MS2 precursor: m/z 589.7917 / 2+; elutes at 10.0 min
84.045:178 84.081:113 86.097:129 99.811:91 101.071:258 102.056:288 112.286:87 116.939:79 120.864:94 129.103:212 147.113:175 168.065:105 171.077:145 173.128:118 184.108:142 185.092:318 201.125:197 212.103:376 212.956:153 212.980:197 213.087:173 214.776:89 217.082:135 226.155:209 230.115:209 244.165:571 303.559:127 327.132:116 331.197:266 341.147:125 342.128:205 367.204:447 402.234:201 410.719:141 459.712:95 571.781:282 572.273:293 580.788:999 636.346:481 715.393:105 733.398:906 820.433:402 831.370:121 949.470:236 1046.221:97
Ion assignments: 147.113 y1 | 244.165 y2 | 331.197 y3 | 402.234 y4 | 636.346 y6 | 733.398 y7 | 367.204 y7^2 | 820.433 y8 | 410.719 y8^2 | 949.470 y9 | 230.115 b2 | 129.103 y1-H2O | 226.155 y2-H2O | 715.393 y7-H2O | 212.103 b2-H2O | 213.087 b2-NH3 | 341.147 b3-H2O | 342.128 b3-NH3 | 831.370 b8-NH3 | 101.071 a1 | 580.788 precursor-H2O^2 | 185.092 internal-SP | 217.082 internal-ES | 84.045 immonium E-H2O | 84.081 immonium K-NH3 | 102.056 immonium E
Peptide call: QTESPPHASPK
Confidence in the match: very strong, 99%
PTMs: none
Theoretical neutral mass: 1177.5728 Da
Intensity explained: 75%
Bond coverage: 8 of 10
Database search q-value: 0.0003
Protein: Argininosuccinate lyase (ASL, Q3SZJ0)
Residues: 463-473
Species: Bos taurus
Measured neutral mass: 1177.569 Da
Stretches of unproven order: Q1-T2, P6-H7

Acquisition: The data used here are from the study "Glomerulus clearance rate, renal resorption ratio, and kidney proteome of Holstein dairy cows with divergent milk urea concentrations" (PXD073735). In terms of species, the sample is from Bos taurus. Experimental condition: strain: German Holstein; material: kidney cortex and medulla; medium: total mixed ration, 15% crude protein. The digestion used trypsin. Mass spectrometer: Q Exactive HF.